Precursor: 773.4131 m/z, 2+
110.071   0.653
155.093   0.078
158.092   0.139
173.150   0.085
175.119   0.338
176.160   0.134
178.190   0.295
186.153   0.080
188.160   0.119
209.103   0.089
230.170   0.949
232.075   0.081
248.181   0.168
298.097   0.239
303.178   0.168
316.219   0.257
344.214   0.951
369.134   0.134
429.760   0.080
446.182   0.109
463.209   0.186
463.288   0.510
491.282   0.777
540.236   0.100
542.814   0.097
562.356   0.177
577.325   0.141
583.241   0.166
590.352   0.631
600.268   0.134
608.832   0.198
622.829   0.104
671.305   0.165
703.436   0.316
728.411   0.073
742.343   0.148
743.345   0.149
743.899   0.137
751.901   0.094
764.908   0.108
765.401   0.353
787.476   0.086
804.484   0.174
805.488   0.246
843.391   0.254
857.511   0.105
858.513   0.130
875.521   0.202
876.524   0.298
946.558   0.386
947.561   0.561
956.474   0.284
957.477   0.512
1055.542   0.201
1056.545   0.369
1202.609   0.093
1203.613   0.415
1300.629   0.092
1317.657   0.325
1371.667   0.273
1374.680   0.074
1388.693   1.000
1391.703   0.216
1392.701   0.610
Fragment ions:
175.119 → y1
303.178 → y3
463.209 → y4
600.268 → y5
671.305 → y6
742.343 → y7
843.391 → y8
956.474 → y9
1055.542 → y10
1202.609 → y11
344.214 → b1
491.282 → b2
590.352 → b3
703.436 → b4
804.484 → b5
875.521 → b6
946.558 → b7
158.092 → y1-NH3
446.182 → y4-NH3
583.241 → y5-NH3
857.511 → b6-H2O
316.219 → a1
463.288 → a2
562.356 → a3
209.103 → internal AH
232.075 → internal C(+57.02)A
298.097 → internal HC(+57.02)
369.134 → internal AHC(+57.02)
110.071 → imm. H
230.170 → cleaved tag
Proposed peptide: (+229.16)-NFVLTAAHC(+57.02)AGR
Confidence in the match: near certain, 99%
Modifications: a TMT 6/10/11-plex tag on the N-terminus and carbamidomethylation on C9 | Elemental formula: C64[13C]4H109N20[15N]O18S | Calculated mass: 1544.8085 Da | Bonds covered: 10 of 11 | Measured neutral mass: 1544.812 Da

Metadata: The sample derives from Homo sapiens. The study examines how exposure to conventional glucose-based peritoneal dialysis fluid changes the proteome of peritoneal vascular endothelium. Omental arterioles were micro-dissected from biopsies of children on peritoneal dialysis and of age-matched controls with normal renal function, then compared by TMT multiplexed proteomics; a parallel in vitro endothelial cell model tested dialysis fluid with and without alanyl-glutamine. The proteins were cleaved with trypsin. MS instrument: Q Exactive | fragmentation: HCD.